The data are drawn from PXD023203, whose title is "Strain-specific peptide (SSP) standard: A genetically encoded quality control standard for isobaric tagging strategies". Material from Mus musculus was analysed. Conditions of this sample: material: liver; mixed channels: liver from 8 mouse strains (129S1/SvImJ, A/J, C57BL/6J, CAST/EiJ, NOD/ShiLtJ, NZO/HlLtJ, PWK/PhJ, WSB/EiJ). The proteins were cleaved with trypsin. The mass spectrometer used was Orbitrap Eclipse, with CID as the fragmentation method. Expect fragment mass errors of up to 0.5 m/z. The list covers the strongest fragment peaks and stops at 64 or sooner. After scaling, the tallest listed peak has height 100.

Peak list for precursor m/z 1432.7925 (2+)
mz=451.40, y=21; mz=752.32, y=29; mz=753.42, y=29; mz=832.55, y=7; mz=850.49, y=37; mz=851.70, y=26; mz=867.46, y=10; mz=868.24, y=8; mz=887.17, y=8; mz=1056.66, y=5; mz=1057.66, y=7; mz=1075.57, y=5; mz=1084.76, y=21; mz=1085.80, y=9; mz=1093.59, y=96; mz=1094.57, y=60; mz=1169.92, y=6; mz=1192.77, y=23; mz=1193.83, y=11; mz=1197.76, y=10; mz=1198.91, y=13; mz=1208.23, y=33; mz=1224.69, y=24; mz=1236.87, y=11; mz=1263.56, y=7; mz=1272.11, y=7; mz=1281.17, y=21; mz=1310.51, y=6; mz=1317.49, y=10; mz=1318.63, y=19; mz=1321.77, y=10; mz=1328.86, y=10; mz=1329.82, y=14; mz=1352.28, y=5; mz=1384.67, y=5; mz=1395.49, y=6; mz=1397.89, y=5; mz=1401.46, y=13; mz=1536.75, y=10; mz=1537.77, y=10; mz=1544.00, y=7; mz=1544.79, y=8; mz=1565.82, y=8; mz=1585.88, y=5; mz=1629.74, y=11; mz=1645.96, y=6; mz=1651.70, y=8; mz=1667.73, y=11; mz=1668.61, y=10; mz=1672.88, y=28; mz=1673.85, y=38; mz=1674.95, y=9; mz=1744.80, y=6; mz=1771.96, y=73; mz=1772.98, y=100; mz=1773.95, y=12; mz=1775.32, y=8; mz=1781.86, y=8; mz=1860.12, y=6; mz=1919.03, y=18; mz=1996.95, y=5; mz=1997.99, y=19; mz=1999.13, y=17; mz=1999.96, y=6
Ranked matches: {"(+304.21)-IK(+304.21)PHLMSQEVPEDWDK(+304.21)": 0.99}
Precursor error: -0.7 ppm
Share of listed intensity explained: 52%
Cleavages seen: 10 of 15
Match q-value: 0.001
Taxon: Mus musculus
Peaks accounted for:
451.40 y1
752.32 y3
867.46 y4
1093.59 y6
1192.77 y7
1321.77 y8
1536.75 y10
1667.73 y11
850.49 b2
1084.76 b4
1197.76 b5
1328.86 b6
1544.00 b8
1672.88 b9
1771.96 b10
1997.99 b12
1075.57 y6-H2O
1996.95 y14-H2O
832.55 b2-H2O
1397.89 b7-H2O
1056.66 a4
1169.92 a5
1085.80 b4 isotope
1094.57 y6 isotope
1193.83 y7 isotope
1537.77 y10 isotope
1668.61 y11 isotope
1999.13 b12 isotope